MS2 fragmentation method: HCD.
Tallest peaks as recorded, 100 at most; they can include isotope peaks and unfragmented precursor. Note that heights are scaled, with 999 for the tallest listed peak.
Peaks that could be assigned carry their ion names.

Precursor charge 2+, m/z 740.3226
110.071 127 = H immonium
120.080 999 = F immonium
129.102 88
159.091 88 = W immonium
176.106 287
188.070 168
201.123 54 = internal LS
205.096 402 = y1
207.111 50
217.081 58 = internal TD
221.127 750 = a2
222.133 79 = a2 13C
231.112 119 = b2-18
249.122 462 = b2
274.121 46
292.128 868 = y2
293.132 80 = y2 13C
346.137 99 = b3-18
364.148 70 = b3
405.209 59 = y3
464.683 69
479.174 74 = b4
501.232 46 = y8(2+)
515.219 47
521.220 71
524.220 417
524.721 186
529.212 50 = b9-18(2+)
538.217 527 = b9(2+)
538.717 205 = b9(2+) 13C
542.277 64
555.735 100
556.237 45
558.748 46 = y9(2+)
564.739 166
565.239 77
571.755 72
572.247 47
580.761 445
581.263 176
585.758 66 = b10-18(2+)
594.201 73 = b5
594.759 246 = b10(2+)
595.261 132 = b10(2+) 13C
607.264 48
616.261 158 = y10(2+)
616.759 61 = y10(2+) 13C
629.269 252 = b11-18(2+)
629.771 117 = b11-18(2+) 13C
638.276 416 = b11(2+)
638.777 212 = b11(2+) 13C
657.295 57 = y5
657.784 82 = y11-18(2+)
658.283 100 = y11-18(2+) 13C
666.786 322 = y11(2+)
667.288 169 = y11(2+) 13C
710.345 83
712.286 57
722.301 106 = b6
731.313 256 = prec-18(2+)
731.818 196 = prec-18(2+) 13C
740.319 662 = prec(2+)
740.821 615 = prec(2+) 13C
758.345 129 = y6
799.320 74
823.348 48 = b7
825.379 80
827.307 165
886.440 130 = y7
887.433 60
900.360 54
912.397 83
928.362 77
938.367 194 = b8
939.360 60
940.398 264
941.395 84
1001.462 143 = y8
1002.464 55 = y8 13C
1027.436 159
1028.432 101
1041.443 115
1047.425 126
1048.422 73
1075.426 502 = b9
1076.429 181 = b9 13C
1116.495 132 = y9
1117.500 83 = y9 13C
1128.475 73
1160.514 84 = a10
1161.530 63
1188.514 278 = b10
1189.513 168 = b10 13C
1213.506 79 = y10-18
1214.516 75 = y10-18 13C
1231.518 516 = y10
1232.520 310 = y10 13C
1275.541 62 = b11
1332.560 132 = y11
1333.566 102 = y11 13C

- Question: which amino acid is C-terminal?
  The residue is tryptophan (W).

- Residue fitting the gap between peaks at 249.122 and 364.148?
  Gap 115.026: aspartate (D), residue mass 115.027.

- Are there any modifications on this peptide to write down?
  Nope.

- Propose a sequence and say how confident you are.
  FTDDDKTDHLSW, probability 0.99

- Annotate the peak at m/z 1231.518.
  Identity of m/z 1231.518: y10 - the last 10 residues (DDDKTDHLSW), charge 1+.

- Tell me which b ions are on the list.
  b2, b3, b4, b5, b6, b7, b8, b9, b10 and b11.

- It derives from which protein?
  Rho GDP-dissociation inhibitor 1 (ARHGDIA, P52565), residues 181 to 192.